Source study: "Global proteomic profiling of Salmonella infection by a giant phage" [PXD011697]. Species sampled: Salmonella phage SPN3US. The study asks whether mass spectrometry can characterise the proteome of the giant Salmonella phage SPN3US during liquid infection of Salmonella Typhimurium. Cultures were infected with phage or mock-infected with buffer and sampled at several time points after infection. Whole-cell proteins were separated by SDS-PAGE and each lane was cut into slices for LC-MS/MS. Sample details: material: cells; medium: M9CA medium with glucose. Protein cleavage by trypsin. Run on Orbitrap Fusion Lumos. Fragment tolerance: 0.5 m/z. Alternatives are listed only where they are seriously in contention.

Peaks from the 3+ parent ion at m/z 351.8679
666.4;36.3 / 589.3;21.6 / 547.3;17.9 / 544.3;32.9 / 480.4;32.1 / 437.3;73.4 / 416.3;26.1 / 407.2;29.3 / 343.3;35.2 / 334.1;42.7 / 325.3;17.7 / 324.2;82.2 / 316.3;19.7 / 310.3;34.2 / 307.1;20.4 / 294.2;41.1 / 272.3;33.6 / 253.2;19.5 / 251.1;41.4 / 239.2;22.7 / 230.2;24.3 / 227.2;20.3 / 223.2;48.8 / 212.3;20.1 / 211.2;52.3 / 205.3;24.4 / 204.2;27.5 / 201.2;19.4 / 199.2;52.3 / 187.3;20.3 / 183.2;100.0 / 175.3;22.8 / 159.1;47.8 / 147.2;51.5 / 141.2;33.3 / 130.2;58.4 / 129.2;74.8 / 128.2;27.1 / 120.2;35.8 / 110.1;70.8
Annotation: y1 +K = 147.2, y2 +M[Oxidation] = 294.2, y3 +I = 407.2, y3^2 = 204.2, y4 +H = 544.3, b2 +PI = 211.2, a2 = 183.2, b3 or b5^2 = 324.2, imm(H) = 110.1, imm(W) = 159.1
Leading candidate: PILWHIM[Oxidation]K (confidence 99%)
PTMs: oxidation on M7 | Formula: C51H80N12O10S | Monoisotopic mass: 1052.5841 Da | Mass error: -2.1 ppm | Explained intensity: 35% | Backbone bonds with an ion: 5 of 7 | Measured neutral mass: 1052.582 Da | Stretches of unproven order: P1-I2, L3-W4